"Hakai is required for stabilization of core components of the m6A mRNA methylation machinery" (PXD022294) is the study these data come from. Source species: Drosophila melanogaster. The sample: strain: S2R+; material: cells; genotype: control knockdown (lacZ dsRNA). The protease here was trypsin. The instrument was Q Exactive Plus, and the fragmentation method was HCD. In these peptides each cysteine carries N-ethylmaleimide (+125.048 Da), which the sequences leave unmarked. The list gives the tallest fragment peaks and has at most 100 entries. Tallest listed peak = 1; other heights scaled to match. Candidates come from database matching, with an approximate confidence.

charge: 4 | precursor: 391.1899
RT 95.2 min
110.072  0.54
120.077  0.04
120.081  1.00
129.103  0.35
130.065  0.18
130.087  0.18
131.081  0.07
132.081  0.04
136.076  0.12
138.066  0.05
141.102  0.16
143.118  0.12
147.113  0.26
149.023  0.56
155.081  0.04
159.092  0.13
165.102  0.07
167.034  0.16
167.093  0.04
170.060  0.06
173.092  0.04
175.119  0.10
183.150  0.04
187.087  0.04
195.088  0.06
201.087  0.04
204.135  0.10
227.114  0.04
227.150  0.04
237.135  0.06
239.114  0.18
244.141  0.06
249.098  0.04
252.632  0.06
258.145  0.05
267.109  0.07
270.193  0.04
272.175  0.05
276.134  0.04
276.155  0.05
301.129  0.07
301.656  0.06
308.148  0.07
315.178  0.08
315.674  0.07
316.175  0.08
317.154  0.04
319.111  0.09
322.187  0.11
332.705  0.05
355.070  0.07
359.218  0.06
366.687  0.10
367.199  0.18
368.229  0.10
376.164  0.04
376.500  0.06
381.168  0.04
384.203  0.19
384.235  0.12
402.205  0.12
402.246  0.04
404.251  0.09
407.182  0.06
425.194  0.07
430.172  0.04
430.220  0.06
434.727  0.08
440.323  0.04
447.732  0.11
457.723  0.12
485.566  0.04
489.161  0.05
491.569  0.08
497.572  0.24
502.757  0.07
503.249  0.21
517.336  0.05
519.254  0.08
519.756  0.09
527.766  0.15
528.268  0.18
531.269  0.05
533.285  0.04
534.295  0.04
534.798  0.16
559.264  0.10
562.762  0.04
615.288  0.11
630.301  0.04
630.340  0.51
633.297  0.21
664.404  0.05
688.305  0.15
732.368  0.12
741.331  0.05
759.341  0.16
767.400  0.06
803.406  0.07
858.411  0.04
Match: ASRWEEAVEHYGK (very strong, 99%)
Mods: none; Monoisotopic mass: 1560.7321 Da; Cleavages seen: 10 of 12; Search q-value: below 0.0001; From protein: SD10334p (unc-45, Q960B1); Protein positions: 26-38; Species: Drosophila melanogaster
Fragment assignments:
* 147.113 = y1
* 204.135 = y2
* 367.199 = y3
* 252.632 = y4^2
* 633.297 = y5
* 317.154 = y5^2
* 732.368 = y6
* 366.687 = y6^2
* 803.406 = y7
* 402.205 = y7^2
* 497.572 = y12^3
* 315.178 = b3
* 630.301 = b5
* 759.341 = b6
* 129.103 = y1-H2O
* 130.087 = y1-NH3
* 615.288 = y5-H2O
* 308.148 = y5-H2O^2
* 457.723 = y8-H2O^2
* 741.331 = b6-H2O
* 407.182 = b7-NH3^2
* 131.081 = a2
* 430.172 = int(EHY)
* 430.220 = int(SRW)
* 559.264 = int(SRWE)
* 110.072 = H immonium
* 136.076 = Y immonium
* 159.092 = W immonium